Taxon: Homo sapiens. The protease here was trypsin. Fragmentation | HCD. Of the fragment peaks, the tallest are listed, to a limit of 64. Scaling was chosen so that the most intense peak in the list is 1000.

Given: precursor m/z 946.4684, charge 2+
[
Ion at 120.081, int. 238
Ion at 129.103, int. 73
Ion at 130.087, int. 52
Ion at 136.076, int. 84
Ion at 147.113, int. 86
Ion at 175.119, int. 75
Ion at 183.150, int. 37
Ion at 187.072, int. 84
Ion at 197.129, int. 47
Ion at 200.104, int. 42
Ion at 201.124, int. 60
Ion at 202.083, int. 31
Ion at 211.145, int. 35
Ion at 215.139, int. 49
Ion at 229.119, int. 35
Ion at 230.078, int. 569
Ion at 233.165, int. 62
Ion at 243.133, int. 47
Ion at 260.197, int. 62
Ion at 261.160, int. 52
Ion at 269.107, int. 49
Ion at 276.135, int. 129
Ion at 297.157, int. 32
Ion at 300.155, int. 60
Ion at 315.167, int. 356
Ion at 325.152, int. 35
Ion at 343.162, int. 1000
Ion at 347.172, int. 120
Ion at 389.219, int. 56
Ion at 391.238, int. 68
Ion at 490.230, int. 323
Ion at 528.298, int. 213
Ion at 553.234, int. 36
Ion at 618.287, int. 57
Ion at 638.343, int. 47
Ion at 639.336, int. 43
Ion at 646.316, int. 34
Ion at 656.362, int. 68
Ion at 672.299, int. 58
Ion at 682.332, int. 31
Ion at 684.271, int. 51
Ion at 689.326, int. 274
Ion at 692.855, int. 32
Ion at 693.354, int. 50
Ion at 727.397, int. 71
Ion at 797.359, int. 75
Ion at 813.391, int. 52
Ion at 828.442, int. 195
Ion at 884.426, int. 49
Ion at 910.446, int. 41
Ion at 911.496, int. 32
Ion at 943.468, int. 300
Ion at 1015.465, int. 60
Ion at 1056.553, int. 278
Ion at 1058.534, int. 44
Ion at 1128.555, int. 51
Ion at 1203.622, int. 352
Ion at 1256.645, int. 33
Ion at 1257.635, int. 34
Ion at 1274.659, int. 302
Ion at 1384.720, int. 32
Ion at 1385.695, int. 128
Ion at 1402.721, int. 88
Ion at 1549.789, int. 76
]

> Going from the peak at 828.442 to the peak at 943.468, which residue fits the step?
They sit 115.026 apart, and that matches aspartate (D) (residue mass 115.027).

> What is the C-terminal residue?
Lysine, written K.

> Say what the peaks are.
- Imm-F, 120.081
- y1-18, 129.103
- y1-17, 130.087
- y1, 147.113
- internal QA, 200.104
- internal ID-28, 201.124
- a2, 202.083
- internal EL-28, 215.139
- internal ID, 229.119
- b2, 230.078
- internal LF-28, 233.165
- internal EL, 243.133
- y2, 260.197
- internal LF, 261.160
- internal HM, 269.107
- internal FQ, 276.135
- a3, 315.167
- b3-18, 325.152
- b3, 343.162
- internal FQA, 347.172
- internal LFQ, 389.219
- y3, 391.238
- b4, 490.230
- y4, 528.298
- b5, 618.287
- y5-17, 639.336
- y5, 656.362
- b6-17, 672.299
- b6, 689.326
- y12-18^2+, 692.855
- y12-17^2+, 693.354
- y6, 727.397
- y7, 828.442
- y8, 943.468
- y9, 1056.553
- y10, 1203.622
- y11-18, 1256.645
- y11-17, 1257.635
- y11, 1274.659
- y12-17, 1385.695
- y12, 1402.721
- y13, 1549.789

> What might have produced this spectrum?
[+43.0058]-GELFQAFIDTAQHMLK
Assignment confidence: secure
Could also be: nothing close

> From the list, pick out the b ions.
b2, b3, b4, b5 and b6.